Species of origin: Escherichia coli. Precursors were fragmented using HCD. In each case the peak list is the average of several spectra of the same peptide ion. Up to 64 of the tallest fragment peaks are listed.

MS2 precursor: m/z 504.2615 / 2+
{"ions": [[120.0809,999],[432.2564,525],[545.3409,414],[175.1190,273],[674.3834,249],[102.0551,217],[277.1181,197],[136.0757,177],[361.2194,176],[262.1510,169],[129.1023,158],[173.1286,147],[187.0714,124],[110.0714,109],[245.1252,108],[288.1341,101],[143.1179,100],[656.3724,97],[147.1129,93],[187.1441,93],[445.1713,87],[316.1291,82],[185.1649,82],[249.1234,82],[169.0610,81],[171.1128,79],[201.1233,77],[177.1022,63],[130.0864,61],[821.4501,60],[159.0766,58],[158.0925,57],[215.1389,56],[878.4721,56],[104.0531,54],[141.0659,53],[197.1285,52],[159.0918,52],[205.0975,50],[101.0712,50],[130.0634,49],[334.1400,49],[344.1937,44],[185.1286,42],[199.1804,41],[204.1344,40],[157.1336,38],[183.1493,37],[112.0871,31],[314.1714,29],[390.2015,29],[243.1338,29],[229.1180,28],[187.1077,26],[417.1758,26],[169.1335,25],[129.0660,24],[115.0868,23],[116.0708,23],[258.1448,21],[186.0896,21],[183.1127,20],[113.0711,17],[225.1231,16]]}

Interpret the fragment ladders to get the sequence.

With a charge of 2+, the precursor at m/z 504.2615 amounts to 1006.508 Da as a neutral molecule.

y ladder, read from the C-terminal end, beginning with water plus a proton (19.018):
y1 175.1190: +156.1012 = R
y2 262.1510: +87.0320 = S
y3 361.2194: +99.0684 = V
y4 432.2564: +71.0370 = A
y5 545.3409: +113.0845 = L/I
y6 674.3834: +129.0425 = E
y7 821.4501: +147.0667 = F
y8 878.4721: +57.0220 = G
Gap between the last y ion and the whole peptide (MH+): 129.04 = E

b-ion ladder, read starting at the N-terminus, from a single proton (1.007):
b? 187.0714: +186.0641 = a gap (could be W, or A + D, or E + G, in either order)
b? 334.1400: +147.0686 = F

matched_peptide = EGFELAVSR; calculated_mass = 1006.508 Da. Note that the steps do not separate L from I.

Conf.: 0.99
Matched peaks: y1 at 175.1190; y2 at 262.1510; y3 at 361.2194; y4 at 432.2564; y5 at 545.3409; y6 at 674.3834; y7 at 821.4501; y8 at 878.4721; b2 at 187.0714; b3 at 334.1400; y1-NH3 at 158.0925; y2-NH3 at 245.1252; y3-NH3 at 344.1937; y6-H2O at 656.3724; b2-H2O at 169.0610; b3-H2O at 316.1291; b4-H2O at 445.1713; a1 at 102.0551; a2 at 159.0766; int(AV-CO) at 143.1179; int(LA-CO) at 157.1336; int(AV) at 171.1128; int(GF-CO) at 177.1022; int(LA) at 185.1286; int(VS) at 187.1077; int(GF) at 205.0975; int(EL-CO) at 215.1389; int(EL-H2O) at 225.1231; int(EL) at 243.1338; int(FE-CO) at 249.1234; int(AVS) at 258.1448; int(FE) at 277.1181; int(ELA) at 314.1714; int(FEL) at 390.2015; imm. R-NH3 at 112.0871; imm. F at 120.0809